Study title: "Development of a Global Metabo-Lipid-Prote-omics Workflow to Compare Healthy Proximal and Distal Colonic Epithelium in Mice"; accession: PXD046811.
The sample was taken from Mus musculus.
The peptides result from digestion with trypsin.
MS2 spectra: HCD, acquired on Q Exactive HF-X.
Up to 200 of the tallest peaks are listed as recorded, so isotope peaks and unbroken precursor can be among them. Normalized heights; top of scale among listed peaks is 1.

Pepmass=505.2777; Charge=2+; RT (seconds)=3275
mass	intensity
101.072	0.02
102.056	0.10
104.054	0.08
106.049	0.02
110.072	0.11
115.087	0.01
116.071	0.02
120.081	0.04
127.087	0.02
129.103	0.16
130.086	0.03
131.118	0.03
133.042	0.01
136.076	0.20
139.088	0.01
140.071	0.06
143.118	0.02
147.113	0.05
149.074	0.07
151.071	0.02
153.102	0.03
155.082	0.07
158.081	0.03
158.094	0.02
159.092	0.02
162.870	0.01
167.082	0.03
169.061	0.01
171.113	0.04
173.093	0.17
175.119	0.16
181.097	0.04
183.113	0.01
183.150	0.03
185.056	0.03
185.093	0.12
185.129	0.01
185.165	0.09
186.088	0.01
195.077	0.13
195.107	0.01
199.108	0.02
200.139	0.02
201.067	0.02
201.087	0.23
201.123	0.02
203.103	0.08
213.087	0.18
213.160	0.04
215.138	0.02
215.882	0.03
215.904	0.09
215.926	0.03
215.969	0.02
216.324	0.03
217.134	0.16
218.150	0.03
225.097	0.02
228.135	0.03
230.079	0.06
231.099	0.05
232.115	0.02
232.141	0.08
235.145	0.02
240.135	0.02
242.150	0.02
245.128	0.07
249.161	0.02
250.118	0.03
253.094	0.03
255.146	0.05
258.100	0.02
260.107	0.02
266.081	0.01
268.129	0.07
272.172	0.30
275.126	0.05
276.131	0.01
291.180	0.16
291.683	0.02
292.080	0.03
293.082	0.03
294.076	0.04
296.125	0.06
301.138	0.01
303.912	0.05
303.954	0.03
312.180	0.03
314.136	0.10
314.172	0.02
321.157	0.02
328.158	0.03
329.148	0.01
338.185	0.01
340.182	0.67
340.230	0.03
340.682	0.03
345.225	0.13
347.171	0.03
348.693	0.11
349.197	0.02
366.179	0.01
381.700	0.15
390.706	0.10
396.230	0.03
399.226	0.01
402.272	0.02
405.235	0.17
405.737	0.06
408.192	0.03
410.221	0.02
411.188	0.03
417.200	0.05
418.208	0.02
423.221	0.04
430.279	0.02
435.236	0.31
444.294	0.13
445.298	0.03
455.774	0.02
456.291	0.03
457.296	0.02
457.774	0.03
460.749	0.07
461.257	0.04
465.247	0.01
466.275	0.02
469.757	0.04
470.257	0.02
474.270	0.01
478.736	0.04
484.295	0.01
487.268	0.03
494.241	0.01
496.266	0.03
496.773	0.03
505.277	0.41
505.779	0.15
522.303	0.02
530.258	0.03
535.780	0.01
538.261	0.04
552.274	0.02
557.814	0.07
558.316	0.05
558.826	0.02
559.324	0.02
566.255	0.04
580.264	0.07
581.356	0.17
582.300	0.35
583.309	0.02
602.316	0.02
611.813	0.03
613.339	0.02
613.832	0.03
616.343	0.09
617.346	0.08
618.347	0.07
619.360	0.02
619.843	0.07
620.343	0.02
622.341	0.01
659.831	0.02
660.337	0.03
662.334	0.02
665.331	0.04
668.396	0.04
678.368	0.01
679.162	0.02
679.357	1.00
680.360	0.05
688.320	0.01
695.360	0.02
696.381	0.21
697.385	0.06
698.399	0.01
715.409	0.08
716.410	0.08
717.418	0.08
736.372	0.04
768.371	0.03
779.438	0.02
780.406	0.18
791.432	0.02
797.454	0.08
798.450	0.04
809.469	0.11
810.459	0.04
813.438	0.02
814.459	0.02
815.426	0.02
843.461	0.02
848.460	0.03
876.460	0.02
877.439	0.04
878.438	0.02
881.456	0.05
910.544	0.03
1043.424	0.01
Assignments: y1 +R = 175.119, y2 +G = 232.141, y3 +I = 345.225, y4 +V = 444.294, y5 +H = 581.356, y5++ = 291.180, y6 +D = 696.381, y6++ = 348.693, y7 +I = 809.469, y7++ = 405.235, y8++ +E = 469.757, b2 +AE = 201.087, b3 +I = 314.172, b5 +DH = 566.255, b6 +V = 665.331, y1-NH3 = 158.094, y6-H2O = 678.368, y6-NH3 = 679.357, y6-NH3++ = 340.182, y7-H2O++ = 396.230, y8-H2O++ = 460.749, b4-H2O = 411.188, a2 = 173.093, a5 = 538.261, parent-H2O++ = 496.266, parent++ = 505.277, int IG-CO = 143.118, int IG = 171.113, int VI-CO = 185.165, int VI = 213.160, int DH-CO = 225.097, int DH = 253.094, int IDH = 366.179, int IDHV = 465.247, imm E = 102.056, imm H = 110.072, y5++ isotope = 291.683, y6-NH3++ isotope = 340.682, y6++ isotope = 349.197, y7++ isotope = 405.737, y4 isotope = 445.298, y8++ isotope = 470.257, parent++ isotope = 505.779, y6-NH3 isotope = 680.360, y6 isotope = 697.385
Ranking: {"AEIDHVIGR": "confident"}
Modified residues: none; Chemical formula: C43H72N14O14; Theoretical neutral mass: 1008.5352 Da; Mass error: +5.5 ppm; Share of listed intensity explained: 43%; Cleavages seen: 8 of 8; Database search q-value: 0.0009; Organism: Mus musculus; Measured neutral mass: 1008.541 Da; Specificity: one end was not made by the enzyme; Order not shown by the fragments: none